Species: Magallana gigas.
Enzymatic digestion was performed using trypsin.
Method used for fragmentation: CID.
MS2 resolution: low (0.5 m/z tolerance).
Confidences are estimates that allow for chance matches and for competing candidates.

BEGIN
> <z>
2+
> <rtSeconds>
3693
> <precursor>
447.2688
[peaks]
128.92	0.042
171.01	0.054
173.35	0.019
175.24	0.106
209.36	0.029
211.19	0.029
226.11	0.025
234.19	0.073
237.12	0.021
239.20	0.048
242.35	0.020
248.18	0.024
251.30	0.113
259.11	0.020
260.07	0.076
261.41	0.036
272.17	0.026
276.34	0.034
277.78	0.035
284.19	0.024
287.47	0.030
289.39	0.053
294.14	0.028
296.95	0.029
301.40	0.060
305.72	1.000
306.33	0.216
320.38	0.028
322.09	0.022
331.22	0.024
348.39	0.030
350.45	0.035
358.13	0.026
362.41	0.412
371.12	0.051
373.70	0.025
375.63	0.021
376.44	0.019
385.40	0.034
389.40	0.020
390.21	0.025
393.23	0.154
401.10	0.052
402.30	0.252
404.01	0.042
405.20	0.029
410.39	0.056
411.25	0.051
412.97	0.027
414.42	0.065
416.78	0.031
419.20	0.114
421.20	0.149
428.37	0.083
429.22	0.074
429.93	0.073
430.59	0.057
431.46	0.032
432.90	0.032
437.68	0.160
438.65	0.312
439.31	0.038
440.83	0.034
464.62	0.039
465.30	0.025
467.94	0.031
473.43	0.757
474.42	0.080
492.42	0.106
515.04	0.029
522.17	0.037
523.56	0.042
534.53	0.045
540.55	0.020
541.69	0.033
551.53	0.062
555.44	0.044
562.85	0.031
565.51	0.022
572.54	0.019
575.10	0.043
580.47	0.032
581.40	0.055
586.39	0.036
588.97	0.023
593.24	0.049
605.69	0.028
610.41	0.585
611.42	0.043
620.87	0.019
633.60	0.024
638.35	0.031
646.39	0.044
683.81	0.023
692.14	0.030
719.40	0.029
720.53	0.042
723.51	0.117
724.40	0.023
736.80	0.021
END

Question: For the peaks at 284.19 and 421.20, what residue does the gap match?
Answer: Measured gap 137.01 versus residue mass 137.06: a match to histidine (H).

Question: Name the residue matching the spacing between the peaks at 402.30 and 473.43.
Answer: Difference 71.13, in line with alanine (A) (residue mass 71.04).

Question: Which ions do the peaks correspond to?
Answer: y1 175.24; b3 284.19; y5^2 305.72; y6^2 362.41; y3 402.30; y7^2 419.20; b4 421.20; p-H2O^2 438.65; y4 473.43; y4 isotope 474.42; b5 492.42; y5 610.41; y5 isotope 611.42; b7 719.40; y6 723.51; y6 isotope 724.40

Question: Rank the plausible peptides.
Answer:
#1 GLIHAINR, probability 99%

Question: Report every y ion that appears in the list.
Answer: y1, y3, y4, y5, y6 and y7.

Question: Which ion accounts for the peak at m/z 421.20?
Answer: m/z 421.20, ion b4, the first 4 residues (GLIH), charge 1+.